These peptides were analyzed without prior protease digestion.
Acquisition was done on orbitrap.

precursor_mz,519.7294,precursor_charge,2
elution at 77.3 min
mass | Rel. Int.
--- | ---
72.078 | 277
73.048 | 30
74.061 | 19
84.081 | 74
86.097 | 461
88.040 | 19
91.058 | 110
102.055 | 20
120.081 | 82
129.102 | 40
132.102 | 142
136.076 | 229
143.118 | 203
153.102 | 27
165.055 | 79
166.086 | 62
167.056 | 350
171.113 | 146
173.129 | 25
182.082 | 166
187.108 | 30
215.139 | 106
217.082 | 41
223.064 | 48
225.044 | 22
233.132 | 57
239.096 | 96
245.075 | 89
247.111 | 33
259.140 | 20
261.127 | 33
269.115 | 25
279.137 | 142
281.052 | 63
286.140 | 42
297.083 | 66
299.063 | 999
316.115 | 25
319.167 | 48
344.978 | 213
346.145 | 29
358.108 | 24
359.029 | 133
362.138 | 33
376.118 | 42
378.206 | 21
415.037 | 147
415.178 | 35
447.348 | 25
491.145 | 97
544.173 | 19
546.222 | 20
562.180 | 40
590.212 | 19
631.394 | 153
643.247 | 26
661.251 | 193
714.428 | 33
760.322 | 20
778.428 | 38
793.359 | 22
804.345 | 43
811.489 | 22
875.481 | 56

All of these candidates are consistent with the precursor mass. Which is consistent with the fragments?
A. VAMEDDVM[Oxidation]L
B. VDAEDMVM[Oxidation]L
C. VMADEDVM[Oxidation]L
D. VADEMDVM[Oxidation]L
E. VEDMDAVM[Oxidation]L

(D)
b and y ions matched to peaks: 7 for A, 7 for B, 6 for C, 9 for D and 6 for E.

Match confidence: confident
Labelled peaks: 132.102 -> y1 | 279.137 -> y2 | 378.206 -> y3 | 171.113 -> b2 | 286.140 -> b3 | 415.178 -> b4 | 546.222 -> b5 | 661.251 -> b6 | 760.322 -> b7 | 215.139 -> y2-CH4SO | 261.127 -> y2-H2O | 804.345 -> y7-CH4SO | 153.102 -> b2-H2O | 643.247 -> b6-H2O | 143.118 -> a2 | 316.115 -> int(ADE) | 346.145 -> int(MDV) | 358.108 -> int(DEM-H2O) | 362.138 -> int(DVM[Oxidation]) | 376.118 -> int(DEM) | 491.145 -> int(DEMD) | 86.097 -> immonium L/I | 88.040 -> immonium D | 102.055 -> immonium E